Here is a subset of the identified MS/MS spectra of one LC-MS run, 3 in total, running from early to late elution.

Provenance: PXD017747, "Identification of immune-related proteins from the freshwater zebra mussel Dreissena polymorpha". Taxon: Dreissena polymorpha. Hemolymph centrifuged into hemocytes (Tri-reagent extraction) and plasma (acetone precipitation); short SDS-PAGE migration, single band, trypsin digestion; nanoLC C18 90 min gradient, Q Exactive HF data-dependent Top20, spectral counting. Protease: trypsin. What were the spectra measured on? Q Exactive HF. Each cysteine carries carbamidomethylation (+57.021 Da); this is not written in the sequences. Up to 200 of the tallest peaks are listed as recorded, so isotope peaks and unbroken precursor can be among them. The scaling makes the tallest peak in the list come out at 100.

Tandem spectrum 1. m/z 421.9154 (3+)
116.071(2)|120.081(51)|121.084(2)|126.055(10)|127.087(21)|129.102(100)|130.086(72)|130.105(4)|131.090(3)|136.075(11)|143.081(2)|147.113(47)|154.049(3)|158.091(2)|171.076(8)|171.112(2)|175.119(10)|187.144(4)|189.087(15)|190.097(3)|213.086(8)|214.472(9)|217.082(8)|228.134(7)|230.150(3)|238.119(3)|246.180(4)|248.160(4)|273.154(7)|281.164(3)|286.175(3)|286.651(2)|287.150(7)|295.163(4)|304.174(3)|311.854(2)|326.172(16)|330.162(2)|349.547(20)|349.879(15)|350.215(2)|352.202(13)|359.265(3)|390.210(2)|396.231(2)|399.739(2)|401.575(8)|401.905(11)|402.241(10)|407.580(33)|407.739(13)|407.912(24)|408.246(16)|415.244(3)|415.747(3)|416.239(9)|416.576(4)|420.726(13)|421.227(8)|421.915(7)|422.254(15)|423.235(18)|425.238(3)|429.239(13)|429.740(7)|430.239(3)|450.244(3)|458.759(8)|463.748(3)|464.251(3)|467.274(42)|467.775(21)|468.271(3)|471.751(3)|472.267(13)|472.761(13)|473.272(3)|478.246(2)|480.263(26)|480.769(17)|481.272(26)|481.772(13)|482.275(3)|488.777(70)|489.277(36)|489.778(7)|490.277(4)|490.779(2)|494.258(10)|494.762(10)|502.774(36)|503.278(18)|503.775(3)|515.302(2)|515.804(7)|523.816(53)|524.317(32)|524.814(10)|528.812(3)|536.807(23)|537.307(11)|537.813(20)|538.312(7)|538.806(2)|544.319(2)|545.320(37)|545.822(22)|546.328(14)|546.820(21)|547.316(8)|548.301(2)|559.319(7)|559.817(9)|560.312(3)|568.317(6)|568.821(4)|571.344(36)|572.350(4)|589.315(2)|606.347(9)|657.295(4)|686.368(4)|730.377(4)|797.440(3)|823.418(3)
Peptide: FRERPK(carb)FIK
How sure: 85%
Not ruled out: other (15%)
Calculated mass: 1262.7248 Da; Measured neutral mass: 1262.724 Da; Stretches of unproven order: F1-R2, E3-R4
Peak annotations:
| m/z | ion |
|---|---|
| 147.113 | y_1 +K |
| 304.174 | b_2 +FR |
| 589.315 | b_4 +ER |
| 295.163 | b_4++ |
| 686.368 | b_5 +P |
| 429.239 | b_6++ +K(carb) |
| 502.774 | b_7++ +F |
| 559.319 | b_8++ +I |
| 129.102 | y_1-H2O |
| 130.086 | y_1-NH3 |
| 472.267 | y_7-NH3++ |
| 287.150 | b_2-NH3 |
| 286.651 | b_4-NH3++ |
| 494.258 | b_7-NH3++ |
| 416.239 | precursor-NH3+++ |
| 421.915 | precursor+++ |
| 120.081 | imm(F) |
| 121.084 | imm(F) isotope |
| 130.105 | y_1-H2O isotope |
| 131.090 | y_1-NH3 isotope |
| 416.576 | precursor-NH3+++ isotope |
| 429.740 | b_6++ isotope |
| 430.239 | b_6++ 2nd isotope |
| 494.762 | b_7-NH3++ isotope |
| 503.278 | b_7++ isotope |
| 503.775 | b_7++ 2nd isotope |
| 559.817 | b_8++ isotope |

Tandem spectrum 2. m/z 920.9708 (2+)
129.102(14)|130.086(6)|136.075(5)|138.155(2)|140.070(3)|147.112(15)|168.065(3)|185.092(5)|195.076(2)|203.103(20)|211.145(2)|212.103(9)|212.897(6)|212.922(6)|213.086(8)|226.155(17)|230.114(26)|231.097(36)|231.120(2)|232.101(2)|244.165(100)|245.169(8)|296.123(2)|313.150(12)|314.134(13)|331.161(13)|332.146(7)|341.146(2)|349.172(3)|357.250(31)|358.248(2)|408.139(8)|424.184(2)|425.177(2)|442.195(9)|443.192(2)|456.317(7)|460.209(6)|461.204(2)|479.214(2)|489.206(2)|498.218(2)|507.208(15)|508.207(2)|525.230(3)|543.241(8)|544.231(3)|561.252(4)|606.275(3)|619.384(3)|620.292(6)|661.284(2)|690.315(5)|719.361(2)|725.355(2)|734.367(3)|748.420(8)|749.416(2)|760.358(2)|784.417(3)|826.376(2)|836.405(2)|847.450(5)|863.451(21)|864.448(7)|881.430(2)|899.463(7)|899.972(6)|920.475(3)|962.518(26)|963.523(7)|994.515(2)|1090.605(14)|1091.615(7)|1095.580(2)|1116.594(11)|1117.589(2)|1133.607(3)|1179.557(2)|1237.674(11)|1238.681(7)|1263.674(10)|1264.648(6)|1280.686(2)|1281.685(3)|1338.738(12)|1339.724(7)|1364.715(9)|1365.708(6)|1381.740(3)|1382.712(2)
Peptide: TETQTFK(carb)VDEYVLPK
How sure: 90%
Not ruled out: none in contention
Calculated mass: 1839.9254 Da; Measured neutral mass: 1839.927 Da; Stretches of unproven order: T1-E2
Peak annotations:
| m/z | ion |
|---|---|
| 147.112 | y_1 +K |
| 244.165 | y_2 +P |
| 357.250 | y_3 +L |
| 456.317 | y_4 +V |
| 619.384 | y_5 +Y |
| 748.420 | y_6 +E |
| 863.451 | y_7 +D |
| 962.518 | y_8 +V |
| 1133.607 | y_9 +K(carb) |
| 1280.686 | y_10 +F |
| 1381.740 | y_11 +T |
| 231.097 | b_2 +TE |
| 332.146 | b_3 +T |
| 460.209 | b_4 +Q |
| 561.252 | b_5 +T |
| 129.102 | y_1-H2O |
| 130.086 | y_1-NH3 |
| 226.155 | y_2-H2O |
| 1116.594 | y_9-NH3 |
| 1263.674 | y_10-NH3 |
| 1364.715 | y_11-NH3 |
| 213.086 | b_2-H2O |
| 314.134 | b_3-H2O |
| 442.195 | b_4-H2O |
| 543.241 | b_5-H2O |
| 544.231 | b_5-NH3 |
| 690.315 | b_6-H2O |
| 203.103 | a_2 |
| 211.145 | int. LP |
| 212.103 | int. TQ-H2O |
| 230.114 | int. TQ |
| 313.150 | int. TQT-H2O |
| 331.161 | int. TQT |
| 408.139 | int. DEY |
| 507.208 | int. VDEY |
| 136.075 | imm(Y) |
| 231.120 | int. TQ isotope |
| 232.101 | b_2 isotope |
| 245.169 | y_2 isotope |
| 508.207 | int. VDEY isotope |
| 864.448 | y_7 isotope |
| 963.523 | y_8 isotope |
| 1117.589 | y_9-NH3 isotope |
| 1281.685 | y_10 isotope |
| 1365.708 | y_11-NH3 isotope |

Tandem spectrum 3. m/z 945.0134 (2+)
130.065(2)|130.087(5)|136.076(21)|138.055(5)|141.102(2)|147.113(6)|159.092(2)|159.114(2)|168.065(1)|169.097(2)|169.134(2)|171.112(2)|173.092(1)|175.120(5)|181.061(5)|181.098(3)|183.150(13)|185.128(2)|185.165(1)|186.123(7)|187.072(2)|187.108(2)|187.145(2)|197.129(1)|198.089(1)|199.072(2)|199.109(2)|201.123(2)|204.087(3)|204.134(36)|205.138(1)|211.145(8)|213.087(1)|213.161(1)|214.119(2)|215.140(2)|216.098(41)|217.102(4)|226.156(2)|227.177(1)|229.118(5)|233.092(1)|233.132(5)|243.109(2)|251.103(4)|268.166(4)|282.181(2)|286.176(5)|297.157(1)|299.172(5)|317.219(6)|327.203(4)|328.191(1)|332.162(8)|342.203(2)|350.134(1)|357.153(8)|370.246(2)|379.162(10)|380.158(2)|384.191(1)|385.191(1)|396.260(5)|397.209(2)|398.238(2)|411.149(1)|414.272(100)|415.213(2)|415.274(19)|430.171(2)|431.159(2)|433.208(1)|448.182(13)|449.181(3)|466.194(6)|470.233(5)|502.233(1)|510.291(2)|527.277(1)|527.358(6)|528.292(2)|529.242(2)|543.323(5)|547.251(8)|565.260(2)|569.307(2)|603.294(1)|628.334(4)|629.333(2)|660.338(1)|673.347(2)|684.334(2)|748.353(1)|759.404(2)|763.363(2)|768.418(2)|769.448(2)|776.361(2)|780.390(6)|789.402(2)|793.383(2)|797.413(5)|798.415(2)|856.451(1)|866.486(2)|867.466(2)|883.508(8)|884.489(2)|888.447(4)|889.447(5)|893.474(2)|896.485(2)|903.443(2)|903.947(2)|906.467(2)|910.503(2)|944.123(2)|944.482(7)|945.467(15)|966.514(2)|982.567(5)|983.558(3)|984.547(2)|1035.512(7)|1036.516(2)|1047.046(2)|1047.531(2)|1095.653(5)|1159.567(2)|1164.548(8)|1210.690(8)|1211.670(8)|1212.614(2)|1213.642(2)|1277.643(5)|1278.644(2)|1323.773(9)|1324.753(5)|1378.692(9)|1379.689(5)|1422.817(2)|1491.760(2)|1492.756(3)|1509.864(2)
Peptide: ALNVLTLEFESEPASLR
How sure: 90%
Not ruled out: none in contention
Calculated mass: 1887.9942 Da; Measured neutral mass: 1888.012 Da; Stretches of unproven order: A1-L2, S11-E12, P13-L16
Peak annotations:
| m/z | ion |
|---|---|
| 175.120 | y_1 +R |
| 543.323 | y_5 |
| 759.404 | y_7 +SE |
| 888.447 | y_8 +E |
| 1035.512 | y_9 +F |
| 1164.548 | y_10 +E |
| 1277.643 | y_11 +L |
| 1378.692 | y_12 +T |
| 1491.760 | y_13 +L |
| 185.128 | b_2 +AL |
| 299.172 | b_3 +N |
| 398.238 | b_4 +V |
| 983.558 | b_9-H2O |
| 984.547 | b_9-NH3 |
| 370.246 | a_4 |
| 889.447 | y_8 isotope |
| 1036.516 | y_9 isotope |
| 1278.644 | y_11 isotope |
| 1379.689 | y_12 isotope |
| 1492.756 | y_13 isotope |